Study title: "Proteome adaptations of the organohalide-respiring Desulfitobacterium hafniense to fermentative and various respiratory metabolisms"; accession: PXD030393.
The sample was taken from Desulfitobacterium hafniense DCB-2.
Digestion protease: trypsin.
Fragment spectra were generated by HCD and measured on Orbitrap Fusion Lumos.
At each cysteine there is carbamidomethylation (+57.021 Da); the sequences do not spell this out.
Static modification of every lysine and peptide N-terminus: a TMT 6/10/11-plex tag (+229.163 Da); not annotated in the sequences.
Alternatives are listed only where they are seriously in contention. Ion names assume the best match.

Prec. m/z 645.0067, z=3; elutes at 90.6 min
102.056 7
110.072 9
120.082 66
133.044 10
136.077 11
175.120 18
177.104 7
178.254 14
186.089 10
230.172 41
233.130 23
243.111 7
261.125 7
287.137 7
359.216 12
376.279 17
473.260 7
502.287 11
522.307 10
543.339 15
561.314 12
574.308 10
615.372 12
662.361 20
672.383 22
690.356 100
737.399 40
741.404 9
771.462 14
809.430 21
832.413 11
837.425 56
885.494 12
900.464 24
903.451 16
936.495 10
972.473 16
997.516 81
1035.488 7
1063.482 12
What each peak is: 690.356 (b4), 997.516 (y8), 120.082 (immonium F), 837.425 (b5), 230.172 (intact tag), 737.399 (y6), 900.464 (y7), 233.130 (internal-PY-CO), 809.430 (a5), 662.361 (a4), 175.120 (y1), 561.314 (b3), 359.216 (b1), 136.077 (immonium Y), 936.495 (b6), 522.307 (y4), 102.056 (immonium E), 287.137 (internal-SQA), 261.125 (internal-PY)
Proposed peptides:
#1 ETTEFVPYSQAYIR: very strong, 99%
Elemental formula: C86[13C]4H134N19[15N]O27
Calculated mass: 1931.9832 Da
Mass error: +7.8 ppm
Matched intensity: 69%
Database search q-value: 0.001
Source protein: Glycine--tRNA ligase beta subunit (glyS, B8FUJ0)
Observed mass: 1931.998 Da
Residues the ladder does not order: S9-Q10, A11-I13